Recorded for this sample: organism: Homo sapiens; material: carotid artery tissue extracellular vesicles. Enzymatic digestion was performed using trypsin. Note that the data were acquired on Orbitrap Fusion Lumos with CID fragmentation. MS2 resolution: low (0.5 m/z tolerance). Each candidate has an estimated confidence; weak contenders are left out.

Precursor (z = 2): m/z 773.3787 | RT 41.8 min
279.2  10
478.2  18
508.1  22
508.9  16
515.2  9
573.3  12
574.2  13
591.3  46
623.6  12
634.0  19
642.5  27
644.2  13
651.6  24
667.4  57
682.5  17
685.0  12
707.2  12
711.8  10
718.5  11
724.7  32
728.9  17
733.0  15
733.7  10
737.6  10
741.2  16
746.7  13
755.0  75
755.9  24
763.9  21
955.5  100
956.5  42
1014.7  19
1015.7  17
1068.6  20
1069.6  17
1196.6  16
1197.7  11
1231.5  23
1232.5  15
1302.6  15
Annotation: 279.2 b2; 478.2 b4; 573.3 b5-18; 574.2 b5-17; 591.3 b5; 955.5 y9; 956.5 y9 isotope; 1068.6 y10; 1069.6 y10 isotope; 1196.6 y11; 1197.7 y11 isotope; 1231.5 b11; 1232.5 b11 isotope
Matches:
1. DM(+31.99)AQLPETEIAPAK (confidence 40%)
2. something else (confidence 60%)